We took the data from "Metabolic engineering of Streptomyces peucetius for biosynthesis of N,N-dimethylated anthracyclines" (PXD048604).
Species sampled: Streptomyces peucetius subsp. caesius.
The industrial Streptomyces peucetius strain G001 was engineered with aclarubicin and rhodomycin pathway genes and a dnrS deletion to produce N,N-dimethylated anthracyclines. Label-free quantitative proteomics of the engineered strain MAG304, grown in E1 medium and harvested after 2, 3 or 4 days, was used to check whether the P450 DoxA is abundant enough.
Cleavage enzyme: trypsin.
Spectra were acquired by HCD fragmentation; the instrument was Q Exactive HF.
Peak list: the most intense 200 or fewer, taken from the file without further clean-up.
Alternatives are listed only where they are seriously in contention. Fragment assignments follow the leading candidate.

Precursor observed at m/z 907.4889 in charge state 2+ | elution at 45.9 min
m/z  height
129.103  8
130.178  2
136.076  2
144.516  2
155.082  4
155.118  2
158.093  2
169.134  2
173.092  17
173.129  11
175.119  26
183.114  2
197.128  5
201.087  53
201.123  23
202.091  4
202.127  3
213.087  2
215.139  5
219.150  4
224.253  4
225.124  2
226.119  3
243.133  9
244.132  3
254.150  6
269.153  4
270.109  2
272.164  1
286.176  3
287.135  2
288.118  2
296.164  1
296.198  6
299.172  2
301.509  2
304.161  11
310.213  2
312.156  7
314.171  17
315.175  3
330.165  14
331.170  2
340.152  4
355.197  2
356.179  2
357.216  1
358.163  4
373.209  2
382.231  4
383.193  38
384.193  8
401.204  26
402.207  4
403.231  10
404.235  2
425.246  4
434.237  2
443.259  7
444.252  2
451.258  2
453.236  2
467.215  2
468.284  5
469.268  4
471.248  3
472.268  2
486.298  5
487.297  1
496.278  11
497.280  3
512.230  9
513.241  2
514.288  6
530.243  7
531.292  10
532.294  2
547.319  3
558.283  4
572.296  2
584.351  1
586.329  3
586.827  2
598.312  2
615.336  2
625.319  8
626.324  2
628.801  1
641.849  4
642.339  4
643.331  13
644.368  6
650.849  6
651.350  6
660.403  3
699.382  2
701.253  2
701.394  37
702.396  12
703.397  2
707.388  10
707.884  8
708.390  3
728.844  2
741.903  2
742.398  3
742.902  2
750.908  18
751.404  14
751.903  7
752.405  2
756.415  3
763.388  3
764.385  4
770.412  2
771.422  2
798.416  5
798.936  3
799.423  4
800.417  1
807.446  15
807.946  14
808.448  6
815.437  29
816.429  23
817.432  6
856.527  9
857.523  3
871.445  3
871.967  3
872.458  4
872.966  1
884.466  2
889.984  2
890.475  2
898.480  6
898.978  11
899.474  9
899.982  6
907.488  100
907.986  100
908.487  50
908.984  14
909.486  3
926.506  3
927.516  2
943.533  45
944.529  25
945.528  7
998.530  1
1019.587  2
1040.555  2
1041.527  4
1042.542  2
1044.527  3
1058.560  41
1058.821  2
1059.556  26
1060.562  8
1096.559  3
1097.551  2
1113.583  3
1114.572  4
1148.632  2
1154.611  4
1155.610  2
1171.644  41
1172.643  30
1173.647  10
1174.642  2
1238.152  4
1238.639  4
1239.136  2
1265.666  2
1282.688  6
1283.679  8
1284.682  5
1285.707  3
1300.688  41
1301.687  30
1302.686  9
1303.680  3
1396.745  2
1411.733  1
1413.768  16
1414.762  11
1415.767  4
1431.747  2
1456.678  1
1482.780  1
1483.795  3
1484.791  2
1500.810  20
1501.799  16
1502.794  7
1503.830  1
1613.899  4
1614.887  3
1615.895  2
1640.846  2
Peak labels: 175.119 [y1 +R], 304.161 [y2 +E], 403.231 [y3 +V], 531.292 [y4 +Q], 644.368 [y5 +L], 701.394 [y6 +G], 815.437 [y7 +N], 943.533 [y8 +K], 472.268 [y8++], 1058.560 [y9 +D], 1171.644 [y10 +L], 586.329 [y10++], 1300.688 [y11 +E], 650.849 [y11++], 1413.768 [y12 +L], 707.388 [y12++], 1500.810 [y13 +S], 750.908 [y13++], 1613.899 [y14 +I], 807.446 [y14++], 871.967 [y15++ +E], 201.087 [b2 +AE], 314.171 [b3 +I], 401.204 [b4 +S], 514.288 [b5 +L], 643.331 [b6 +E], 756.415 [b7 +L], 871.445 [b8 +D], 1113.583 [b10 +KN], 1283.679 [b12 +GL], 642.339 [b12++], 1411.733 [b13 +Q], 158.093 [y1-NH3], 287.135 [y2-NH3], 798.416 [y7-NH3], 926.506 [y8-NH3], 1040.555 [y9-H2O], 1041.527 [y9-NH3], 1154.611 [y10-NH3], 1282.688 [y11-H2O], 641.849 [y11-H2O++], 1396.745 [y12-NH3], 1482.780 [y13-H2O], 741.903 [y13-H2O++], 742.398 [y13-NH3++], 798.936 [y14-NH3++], 296.164 [b3-H2O], 383.193 [b4-H2O], 496.278 [b5-H2O], 625.319 [b6-H2O], 1096.559 [b10-NH3], 1265.666 [b12-H2O], 173.092 [a2], 286.176 [a3], 373.209 [a4], 615.336 [a6], 898.480 [parent-H2O++], 898.978 [parent-NH3++], 907.488 [parent++], 173.129 [internal IS-CO], 183.114 [internal IS-H2O], 201.123 [internal IS], 215.139 [internal EI-CO], 225.124 [internal EI-H2O], 243.133 [internal EI], 244.132 [internal DK], 299.172 [internal GLQ], 312.156 [internal EIS-H2O], 330.165 [internal EIS], 340.152 [internal ELD-H2O], 357.216 [internal LDK], 358.163 [internal ELD], 471.248 [internal LELD], 202.091 [b2 isotope], 202.127 [internal IS isotope], 315.175 [b3 isotope], 331.170 [internal EIS isotope], 384.193 [b4-H2O isotope], 402.207 [b4 isotope], 404.235 [y3 isotope], 497.280 [b5-H2O isotope], 532.294 [y4 isotope], 586.827 [y10++ isotope], 626.324 [b6-H2O isotope], 651.350 [y11++ isotope], 702.396 [y6 isotope], 703.397 [y6 2nd isotope], 707.884 [y12++ isotope], 708.390 [y12++ 2nd isotope], 742.902 [y13-NH3++ isotope], 751.404 [y13++ isotope], 751.903 [y13++ 2nd isotope], 752.405 [y13++ 3rd isotope], 799.423 [y7-NH3 isotope], 807.946 [y14++ isotope], 808.448 [y14++ 2nd isotope], 899.474 [parent-NH3++ isotope], 899.982 [parent-NH3++ 2nd isotope], 907.986 [parent++ isotope], 908.487 [parent++ 2nd isotope], 908.984 [parent++ 3rd isotope], 927.516 [y8-NH3 isotope], 944.529 [y8 isotope], 945.528 [y8 2nd isotope], 1059.556 [y9 isotope], 1060.562 [y9 2nd isotope], 1155.610 [y10-NH3 isotope], 1172.643 [y10 isotope], 1173.647 [y10 2nd isotope], 1174.642 [y10 3rd isotope], 1284.682 [b12 isotope], 1301.687 [y11 isotope], 1302.686 [y11 2nd isotope], 1303.680 [y11 3rd isotope], 1414.762 [y12 isotope], 1415.767 [y12 2nd isotope]
Ranked matches:
#1 AEISLELDKNGLQVER - 0.99
Modifications: none
Molecular formula: C77H132N22O28
Calculated mass: 1812.9581 Da
Precursor mass error: +2.8 ppm
Intensity explained: 82%
Bonds covered: 15 of 15
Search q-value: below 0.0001
Protein match: Glutamine synthetase (glnA, A0ABY6I4A8)
Organism: Streptomyces peucetius
Residues whose order the peaks leave open: none